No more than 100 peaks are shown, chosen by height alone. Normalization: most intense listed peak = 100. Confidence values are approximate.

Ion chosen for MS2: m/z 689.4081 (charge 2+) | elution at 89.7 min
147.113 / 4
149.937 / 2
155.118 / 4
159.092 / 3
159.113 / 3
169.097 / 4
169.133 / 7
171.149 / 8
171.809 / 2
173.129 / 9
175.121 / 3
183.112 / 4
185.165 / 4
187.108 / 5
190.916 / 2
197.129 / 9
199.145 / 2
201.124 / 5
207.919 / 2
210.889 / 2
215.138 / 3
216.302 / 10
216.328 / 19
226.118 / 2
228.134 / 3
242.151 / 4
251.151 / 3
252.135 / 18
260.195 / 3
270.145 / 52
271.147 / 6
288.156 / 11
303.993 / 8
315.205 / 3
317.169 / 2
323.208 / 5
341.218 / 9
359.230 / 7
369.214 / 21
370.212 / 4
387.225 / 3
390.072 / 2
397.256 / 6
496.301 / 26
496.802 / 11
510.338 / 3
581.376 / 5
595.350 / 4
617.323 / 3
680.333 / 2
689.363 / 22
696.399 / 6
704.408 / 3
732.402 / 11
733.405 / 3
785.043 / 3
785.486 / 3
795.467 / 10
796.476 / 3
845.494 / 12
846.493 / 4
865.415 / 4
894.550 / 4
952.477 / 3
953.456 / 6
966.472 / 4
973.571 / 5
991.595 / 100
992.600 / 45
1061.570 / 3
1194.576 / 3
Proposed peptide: VSTVPVVDALHLK
P(correct): 99%
Source protein: N(G),N(G)-dimethylarginine dimethylaminohydrolase 1 (DDAH1, P56965)
Position in protein: 163-175
Precursor neutral mass: 1376.802 Da
Peptide ends: one end was not made by the enzyme
Peak annotations:
991.595: y9
270.145: b3-H2O
992.600: y9 M+1
496.301: y9++
369.214: b4-H2O
496.802: y9++ M+1
288.156: b3
795.467: y7
173.129: int TV-CO
197.129: int VP
171.149: int VV-CO
169.133: int VP-CO
359.230: a4
397.256: y3
271.147: b3-H2O M+1
696.399: y6
581.376: y5
201.124: int TV
973.571: y9-H2O
187.108: b2
169.097: b2-H2O
183.112: int TV-H2O
894.550: y8
595.350: int PVVDAL
147.113: y1
387.225: b4
510.338: y4
251.151: int LH
796.476: y7 M+1
260.195: y2
159.113: a2
199.145: int VV

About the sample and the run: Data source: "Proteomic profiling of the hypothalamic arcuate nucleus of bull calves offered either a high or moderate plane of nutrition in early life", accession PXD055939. Species sampled: Bos taurus. Sample conditions: material: hypothalamic arcuate nucleus. Enzyme: trypsin. For these measurements the instrument was Q Exactive HF and fragmentation was done by HCD.